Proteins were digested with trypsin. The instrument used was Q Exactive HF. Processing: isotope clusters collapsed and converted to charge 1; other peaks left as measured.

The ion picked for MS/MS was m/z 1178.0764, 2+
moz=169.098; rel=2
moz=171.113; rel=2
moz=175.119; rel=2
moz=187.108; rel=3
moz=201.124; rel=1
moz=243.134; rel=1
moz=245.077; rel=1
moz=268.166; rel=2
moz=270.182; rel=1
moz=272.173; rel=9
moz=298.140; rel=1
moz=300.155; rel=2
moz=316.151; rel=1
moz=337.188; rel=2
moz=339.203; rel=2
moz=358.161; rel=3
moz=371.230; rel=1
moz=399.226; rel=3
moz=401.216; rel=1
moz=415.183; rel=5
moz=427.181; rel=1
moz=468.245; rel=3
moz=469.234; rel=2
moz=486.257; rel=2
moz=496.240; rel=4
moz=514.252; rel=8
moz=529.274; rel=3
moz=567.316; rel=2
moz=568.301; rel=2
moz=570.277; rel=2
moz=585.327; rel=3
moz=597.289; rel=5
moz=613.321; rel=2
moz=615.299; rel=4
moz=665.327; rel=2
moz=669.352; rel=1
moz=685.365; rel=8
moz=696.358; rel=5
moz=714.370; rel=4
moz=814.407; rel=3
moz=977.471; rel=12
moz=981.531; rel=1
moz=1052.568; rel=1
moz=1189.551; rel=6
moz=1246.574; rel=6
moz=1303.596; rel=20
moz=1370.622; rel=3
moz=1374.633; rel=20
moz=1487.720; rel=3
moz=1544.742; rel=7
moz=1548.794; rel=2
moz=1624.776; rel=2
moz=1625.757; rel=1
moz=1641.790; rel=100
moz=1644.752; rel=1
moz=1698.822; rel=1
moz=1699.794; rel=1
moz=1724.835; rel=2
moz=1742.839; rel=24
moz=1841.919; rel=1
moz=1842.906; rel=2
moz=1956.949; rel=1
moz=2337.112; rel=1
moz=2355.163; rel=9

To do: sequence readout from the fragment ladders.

The 2+ precursor ion, m/z 1178.0764, has neutral mass 2354.138 Da.

From the C-terminus, the y series, with water plus one proton (19.018) as its origin:
y1 175.119: +156.101 = R
y2 272.173: +97.054 = P
y3 401.216: +129.043 = E
y4 529.274: +128.058 = Q
y(n) 685.365: +156.091 = perhaps R, or G + V (order unknown)
y(n) 814.407: +129.042 = E
y(n) 977.471: +163.064 = Y
y(n) 1189.551: +212.080 = perhaps D + P (order unknown)
y(n) 1246.574: +57.023 = G
y(n) 1303.596: +57.022 = G
y(n) 1374.633: +71.037 = A
y(n) 1487.720: +113.087 = L/I
y(n) 1544.742: +57.022 = G
y(n) 1641.790: +97.048 = P
y(n) 1742.839: +101.049 = T
y(n) 1841.919: +99.080 = V
y(n) 1956.949: +115.030 = D
From the last y ion to the intact peptide (MH+): 398.20 = an open gap

The b series goes from the N-terminus, and its starting value is a proton (1.007):
b(n) 270.182: +269.175 = perhaps L/I + R (order unknown)
b(n) 399.226: +129.044 = E
b(n) 514.252: +115.026 = D
b(n) 613.321: +99.069 = V
b(n) 714.370: +101.049 = T
b(n) 981.531: +267.161 = an open gap
b(n) 1052.568: +71.037 = A

The steps fix [269.175 Da]EDVTPGLAGG[212.080 Da]YE[156.091 Da]QEPR, where a mass stands for residues that they leave open. L stands for leucine or isoleucine, which have the same mass.

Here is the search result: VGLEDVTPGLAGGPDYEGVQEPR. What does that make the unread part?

269.175 = VGL (calculated 269.174)
212.080 = PD (calculated 212.080)
156.091 = GV (calculated 156.090)
Calculated mass 2354.139 Da; observed 2354.138 Da.

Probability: 0.99
Identified fragments:
* 175.119 = y1
* 272.173 = y2
* 401.216 = y3
* 529.274 = y4
* 685.365 = y6
* 814.407 = y7
* 977.471 = y8
* 1189.551 = y10
* 1246.574 = y11
* 1303.596 = y12
* 1374.633 = y13
* 1487.720 = y14
* 1544.742 = y15
* 1641.790 = y16
* 1742.839 = y17
* 1841.919 = y18
* 1956.949 = y19
* 270.182 = b3
* 399.226 = b4
* 514.252 = b5
* 613.321 = b6
* 714.370 = b7
* 981.531 = b10
* 1052.568 = b11
* 1624.776 = y16-NH3
* 1724.835 = y17-H2O
* 496.240 = b5-H2O
* 696.358 = b7-H2O
* 371.230 = a4
* 486.257 = a5
* 585.327 = a6
* 2355.163 = p
* 171.113 = internal-GL
* 201.124 = internal-VT
* 243.134 = internal-LE
* 245.077 = internal-ED
* 268.166 = internal-PGL
* 298.140 = internal-DVT-H2O
* 300.155 = internal-GLE
* 316.151 = internal-DVT
* 339.203 = internal-PGLA
* 358.161 = internal-LED
* 415.183 = internal-GLED